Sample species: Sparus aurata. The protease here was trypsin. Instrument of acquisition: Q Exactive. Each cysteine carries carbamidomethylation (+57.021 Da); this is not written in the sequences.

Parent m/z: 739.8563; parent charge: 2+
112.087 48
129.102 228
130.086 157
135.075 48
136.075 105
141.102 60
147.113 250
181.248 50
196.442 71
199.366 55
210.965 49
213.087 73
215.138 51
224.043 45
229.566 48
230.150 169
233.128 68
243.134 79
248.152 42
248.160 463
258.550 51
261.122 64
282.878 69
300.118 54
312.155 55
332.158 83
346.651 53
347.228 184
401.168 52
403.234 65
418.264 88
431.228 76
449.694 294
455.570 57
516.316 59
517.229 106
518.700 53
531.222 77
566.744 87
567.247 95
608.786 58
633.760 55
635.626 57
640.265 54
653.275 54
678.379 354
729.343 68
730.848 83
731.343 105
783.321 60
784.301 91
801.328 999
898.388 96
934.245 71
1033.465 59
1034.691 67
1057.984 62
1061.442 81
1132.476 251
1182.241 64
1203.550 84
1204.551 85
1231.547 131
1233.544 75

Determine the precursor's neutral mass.
A neutral mass of 1477.698 Da follows from (m/z − 1.00728) × 2.

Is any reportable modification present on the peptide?
No, nothing to report.

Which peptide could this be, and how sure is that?
RPASNCDPYAVTK (0.99)

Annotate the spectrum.
b7 801.328
y2 248.160
y6 678.379
b8++ 449.694
b10 1132.476
y1 147.113
y1-H2O 129.102
y3 347.228
y2-H2O 230.150
y1-NH3 130.086
b11 1231.547
precursor-NH3++ 731.343
Y immonium 136.075
b8 898.388
b10++ isotope 567.247
b7-NH3 784.301
y4 418.264
b10++ 566.744
a11 isotope 1204.551
a11 1203.550
internal-PYA 332.158
precursor-H2O++ 730.848
b9 1061.442
b9++ 531.222
internal-PYAV 431.228
internal-DP 213.087
internal-PY-CO 233.128
internal-PY 261.122
b7-H2O 783.321
b7++ 401.168
R-NH3 immonium 112.087

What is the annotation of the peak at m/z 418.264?
The identity of the m/z 418.264 peak is y4: the last 4 residues (AVTK), charge 1+.

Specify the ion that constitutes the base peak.
Ion: b7. m/z: 801.328. Corresponds to the first 7 residues (RPASNCD), charge 1+.